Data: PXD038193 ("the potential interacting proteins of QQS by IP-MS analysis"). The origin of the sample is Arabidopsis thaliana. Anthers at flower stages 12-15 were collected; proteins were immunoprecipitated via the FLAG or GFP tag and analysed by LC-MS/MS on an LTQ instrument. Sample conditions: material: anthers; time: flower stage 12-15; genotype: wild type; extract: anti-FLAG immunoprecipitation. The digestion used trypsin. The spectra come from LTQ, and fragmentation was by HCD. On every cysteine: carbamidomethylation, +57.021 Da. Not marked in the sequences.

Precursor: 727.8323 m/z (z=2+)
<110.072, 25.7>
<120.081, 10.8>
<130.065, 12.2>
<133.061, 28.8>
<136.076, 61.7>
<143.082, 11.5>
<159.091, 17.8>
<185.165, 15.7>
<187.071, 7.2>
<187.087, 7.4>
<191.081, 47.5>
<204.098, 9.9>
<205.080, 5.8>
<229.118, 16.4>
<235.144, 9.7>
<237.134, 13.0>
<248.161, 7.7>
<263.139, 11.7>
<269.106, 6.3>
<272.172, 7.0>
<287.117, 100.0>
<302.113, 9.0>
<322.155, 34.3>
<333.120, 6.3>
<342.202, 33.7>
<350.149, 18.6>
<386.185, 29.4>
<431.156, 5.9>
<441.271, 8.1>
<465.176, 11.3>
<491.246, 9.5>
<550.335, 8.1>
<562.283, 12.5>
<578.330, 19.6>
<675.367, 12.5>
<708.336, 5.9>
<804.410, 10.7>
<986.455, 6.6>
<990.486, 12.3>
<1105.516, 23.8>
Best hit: YWDWELANETK
Est. probability: 0.99
Elemental formula: C68H91N15O21
Precursor error: -0.9 ppm
Share of listed intensity explained: 34%
Bond coverage: 7 of 10
Observed mass: 1453.650 Da
Stretches of unproven order: Y1-W2, N8-E9, T10-K11
Annotated peaks: 136.08 is immonium Y | 159.09 is immonium W | 248.16 is y2 | 322.16 is a2 | 350.15 is b2 | 431.16 is internal DWE | 465.18 is b3 | 491.25 is y4 | 562.28 is y5 | 675.37 is y6 | 804.41 is y7 | 990.49 is y8 | 1105.52 is y9